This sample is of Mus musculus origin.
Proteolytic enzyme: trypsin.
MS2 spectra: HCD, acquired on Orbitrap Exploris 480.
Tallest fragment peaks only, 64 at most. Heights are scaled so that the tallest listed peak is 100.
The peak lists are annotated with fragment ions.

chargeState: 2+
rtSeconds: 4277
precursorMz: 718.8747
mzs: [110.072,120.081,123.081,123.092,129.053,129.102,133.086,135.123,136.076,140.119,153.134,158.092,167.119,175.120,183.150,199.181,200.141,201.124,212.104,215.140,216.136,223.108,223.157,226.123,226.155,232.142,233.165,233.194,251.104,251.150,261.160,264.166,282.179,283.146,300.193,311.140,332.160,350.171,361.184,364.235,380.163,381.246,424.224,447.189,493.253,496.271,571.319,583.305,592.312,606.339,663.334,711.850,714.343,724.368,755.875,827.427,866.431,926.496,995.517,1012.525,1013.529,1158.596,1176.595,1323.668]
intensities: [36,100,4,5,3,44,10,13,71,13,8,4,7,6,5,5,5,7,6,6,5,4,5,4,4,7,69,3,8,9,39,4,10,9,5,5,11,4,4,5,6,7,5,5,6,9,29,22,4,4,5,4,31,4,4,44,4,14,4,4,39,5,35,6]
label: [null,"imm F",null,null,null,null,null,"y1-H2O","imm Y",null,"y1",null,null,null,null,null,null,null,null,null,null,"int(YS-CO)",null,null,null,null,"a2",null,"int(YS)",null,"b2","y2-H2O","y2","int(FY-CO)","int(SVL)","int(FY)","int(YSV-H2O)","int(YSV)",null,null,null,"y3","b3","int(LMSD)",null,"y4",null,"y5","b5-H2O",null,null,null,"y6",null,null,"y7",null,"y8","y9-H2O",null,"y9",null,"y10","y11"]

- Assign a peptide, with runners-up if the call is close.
  1) LFYSVLMSDVEK(+6) [99%]

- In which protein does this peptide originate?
  NADP-dependent malic enzyme (Me1, P06801), residues 85 to 96.

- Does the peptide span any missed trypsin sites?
  None present.

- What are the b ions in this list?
  b2 and b3.